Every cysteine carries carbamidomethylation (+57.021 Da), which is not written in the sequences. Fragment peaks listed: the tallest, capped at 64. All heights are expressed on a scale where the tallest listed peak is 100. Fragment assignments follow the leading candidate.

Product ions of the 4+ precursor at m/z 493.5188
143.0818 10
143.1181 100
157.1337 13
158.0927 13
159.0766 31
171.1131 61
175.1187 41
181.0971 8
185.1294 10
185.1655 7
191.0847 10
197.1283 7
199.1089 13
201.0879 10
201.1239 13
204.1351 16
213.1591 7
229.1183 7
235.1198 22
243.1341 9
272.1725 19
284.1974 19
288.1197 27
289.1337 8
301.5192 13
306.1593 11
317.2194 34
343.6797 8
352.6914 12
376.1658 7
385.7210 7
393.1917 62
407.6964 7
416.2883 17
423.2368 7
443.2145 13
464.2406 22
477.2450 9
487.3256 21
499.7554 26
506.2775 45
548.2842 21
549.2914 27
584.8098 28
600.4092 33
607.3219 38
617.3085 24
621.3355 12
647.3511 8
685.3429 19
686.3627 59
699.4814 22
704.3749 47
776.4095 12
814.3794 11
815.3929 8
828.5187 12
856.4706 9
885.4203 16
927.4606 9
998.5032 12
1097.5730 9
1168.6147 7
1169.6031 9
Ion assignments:
175.1187	y1
306.1593	y2
393.1917	y3
506.2775	y4
607.3219	y5
704.3749	y6
352.6914	y6^2+
171.1131	b2
284.1974	b3
621.3355	b6
1097.5730	b10
549.2914	b10^2+
1168.6147	b11
584.8098	b11^2+
158.0927	y1-NH3
289.1337	y2-NH3
376.1658	y3-NH3
686.3627	y6-H2O
856.4706	y8-H2O
143.1181	a2
157.1337	int. LA-CO
181.0971	int. PT-H2O
185.1294	int. LA
185.1655	int. VL-CO
197.1283	int. VP
199.1089	int. PT
201.0879	int. AE
201.1239	int. LS
213.1591	int. VL
235.1198	int. HP
243.1341	int. LE
477.2450	int. PHLE
548.2842	int. PHLEA
647.3511	int. PHLEAV
Ranking:
* AVLAEHPHLEAVPTLSMR: 0.99
PTMs: none
Formula: C87H143N25O25S
Calculated mass: 1970.0408 Da
Matched intensity: 61%
Bonds covered: 11 of 17
Measured neutral mass: 1970.046 Da

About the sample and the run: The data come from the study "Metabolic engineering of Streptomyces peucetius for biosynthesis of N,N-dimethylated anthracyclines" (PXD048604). The origin of the sample is Streptomyces peucetius subsp. caesius. Digested with trypsin. MS instrument: Q Exactive HF | fragmentation: HCD.